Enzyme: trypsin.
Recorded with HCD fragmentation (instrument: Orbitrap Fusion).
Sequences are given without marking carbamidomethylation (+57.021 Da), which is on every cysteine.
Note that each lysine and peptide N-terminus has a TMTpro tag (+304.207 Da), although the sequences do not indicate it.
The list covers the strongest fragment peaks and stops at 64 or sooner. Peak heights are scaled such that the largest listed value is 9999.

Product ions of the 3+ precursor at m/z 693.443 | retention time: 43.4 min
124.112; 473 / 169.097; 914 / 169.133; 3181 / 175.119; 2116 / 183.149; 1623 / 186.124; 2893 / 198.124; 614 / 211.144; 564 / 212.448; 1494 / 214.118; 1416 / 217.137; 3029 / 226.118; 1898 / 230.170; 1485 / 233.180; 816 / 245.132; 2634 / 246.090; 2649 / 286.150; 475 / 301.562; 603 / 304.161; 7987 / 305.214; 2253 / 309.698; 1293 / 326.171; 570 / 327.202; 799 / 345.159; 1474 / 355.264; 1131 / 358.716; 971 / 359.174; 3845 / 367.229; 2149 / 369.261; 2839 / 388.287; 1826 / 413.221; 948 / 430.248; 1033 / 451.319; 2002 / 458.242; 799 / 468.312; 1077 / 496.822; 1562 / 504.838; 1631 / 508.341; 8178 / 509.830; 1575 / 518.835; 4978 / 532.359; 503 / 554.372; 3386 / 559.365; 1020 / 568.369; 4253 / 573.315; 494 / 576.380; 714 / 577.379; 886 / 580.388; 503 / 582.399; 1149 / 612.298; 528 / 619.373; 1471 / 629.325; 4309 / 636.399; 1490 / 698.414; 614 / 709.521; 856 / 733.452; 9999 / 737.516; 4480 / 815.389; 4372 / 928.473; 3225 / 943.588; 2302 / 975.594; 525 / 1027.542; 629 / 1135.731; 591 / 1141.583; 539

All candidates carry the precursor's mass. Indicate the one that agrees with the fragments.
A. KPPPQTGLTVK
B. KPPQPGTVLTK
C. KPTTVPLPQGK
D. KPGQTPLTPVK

Answer: C

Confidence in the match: 99%
Marked peaks:
ion	m/z
y_1	451.319
y_2	508.341
y_3	636.399
y_4	733.452
y_4^2	367.229
y_6	943.588
b_1	737.516
b_1^2	369.261
b_3^2	468.312
b_4^2	518.835
b_5	1135.731
b_5^2	568.369
y_3-NH3	619.373
y_4-NH3^2	358.716
b_4-H2O^2	509.830
b_5-H2O^2	559.365
a_1	709.521
intact tag	305.214